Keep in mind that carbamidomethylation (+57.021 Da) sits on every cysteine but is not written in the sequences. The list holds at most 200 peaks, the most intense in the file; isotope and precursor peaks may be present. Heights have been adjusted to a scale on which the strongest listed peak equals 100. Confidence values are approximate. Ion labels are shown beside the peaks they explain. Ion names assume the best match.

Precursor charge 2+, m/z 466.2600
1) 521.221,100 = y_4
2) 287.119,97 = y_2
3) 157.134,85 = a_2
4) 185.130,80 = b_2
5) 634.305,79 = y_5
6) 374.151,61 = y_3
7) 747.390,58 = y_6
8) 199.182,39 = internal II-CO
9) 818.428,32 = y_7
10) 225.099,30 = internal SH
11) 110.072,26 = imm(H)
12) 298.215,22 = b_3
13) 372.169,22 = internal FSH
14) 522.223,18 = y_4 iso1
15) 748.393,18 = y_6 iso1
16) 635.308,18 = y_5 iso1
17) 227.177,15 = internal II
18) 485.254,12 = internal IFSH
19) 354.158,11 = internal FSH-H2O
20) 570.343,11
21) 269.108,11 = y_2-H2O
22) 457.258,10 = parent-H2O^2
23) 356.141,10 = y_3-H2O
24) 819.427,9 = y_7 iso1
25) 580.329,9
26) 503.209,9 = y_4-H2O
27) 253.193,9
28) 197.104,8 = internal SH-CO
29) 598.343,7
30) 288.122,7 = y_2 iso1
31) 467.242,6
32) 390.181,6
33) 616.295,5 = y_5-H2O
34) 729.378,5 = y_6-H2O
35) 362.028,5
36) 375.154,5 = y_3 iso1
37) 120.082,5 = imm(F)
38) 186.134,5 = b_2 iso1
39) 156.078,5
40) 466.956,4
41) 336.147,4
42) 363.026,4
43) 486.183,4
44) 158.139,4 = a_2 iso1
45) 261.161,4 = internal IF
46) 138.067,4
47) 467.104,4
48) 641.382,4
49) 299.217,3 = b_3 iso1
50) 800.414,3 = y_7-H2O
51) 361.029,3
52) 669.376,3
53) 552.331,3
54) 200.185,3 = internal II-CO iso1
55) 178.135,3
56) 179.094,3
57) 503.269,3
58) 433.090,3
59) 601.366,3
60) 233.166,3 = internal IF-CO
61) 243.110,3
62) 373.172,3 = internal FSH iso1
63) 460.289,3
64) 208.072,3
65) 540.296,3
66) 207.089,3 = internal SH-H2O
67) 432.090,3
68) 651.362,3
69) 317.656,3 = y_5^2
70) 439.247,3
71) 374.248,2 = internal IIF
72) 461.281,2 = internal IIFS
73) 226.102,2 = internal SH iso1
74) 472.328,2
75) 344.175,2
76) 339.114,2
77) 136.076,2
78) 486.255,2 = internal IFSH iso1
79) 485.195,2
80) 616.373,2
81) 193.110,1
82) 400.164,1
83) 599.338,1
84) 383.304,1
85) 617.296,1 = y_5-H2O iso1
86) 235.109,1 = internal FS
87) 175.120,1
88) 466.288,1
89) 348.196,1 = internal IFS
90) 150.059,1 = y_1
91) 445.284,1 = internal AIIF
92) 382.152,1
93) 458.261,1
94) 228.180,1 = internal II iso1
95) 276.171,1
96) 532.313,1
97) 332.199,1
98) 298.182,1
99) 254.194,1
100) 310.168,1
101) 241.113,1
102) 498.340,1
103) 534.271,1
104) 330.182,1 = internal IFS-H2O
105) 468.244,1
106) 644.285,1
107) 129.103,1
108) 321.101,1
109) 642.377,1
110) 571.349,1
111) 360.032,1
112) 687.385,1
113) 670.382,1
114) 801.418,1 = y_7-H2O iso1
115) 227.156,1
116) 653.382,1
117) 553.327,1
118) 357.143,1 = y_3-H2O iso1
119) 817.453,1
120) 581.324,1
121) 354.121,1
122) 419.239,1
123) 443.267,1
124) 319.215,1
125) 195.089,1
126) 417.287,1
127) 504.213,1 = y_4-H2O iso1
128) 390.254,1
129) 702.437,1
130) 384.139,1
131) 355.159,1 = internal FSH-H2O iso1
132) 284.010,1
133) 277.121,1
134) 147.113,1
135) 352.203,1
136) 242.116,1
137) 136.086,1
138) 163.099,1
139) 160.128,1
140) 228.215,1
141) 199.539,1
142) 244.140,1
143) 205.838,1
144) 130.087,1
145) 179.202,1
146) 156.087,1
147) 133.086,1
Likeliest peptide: LAIIFSHM
How sure: 0.99
Mods: none
Molecular formula: C44H70N10O10S
Mass error: +6.2 ppm
From protein: E3 ubiquitin-protein ligase CBL-C (CBLC, Q9ULV8)
Location: 124-131
Order not fixed by the main ion series: none

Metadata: Species: Homo sapiens. Fragmentation was done with HCD.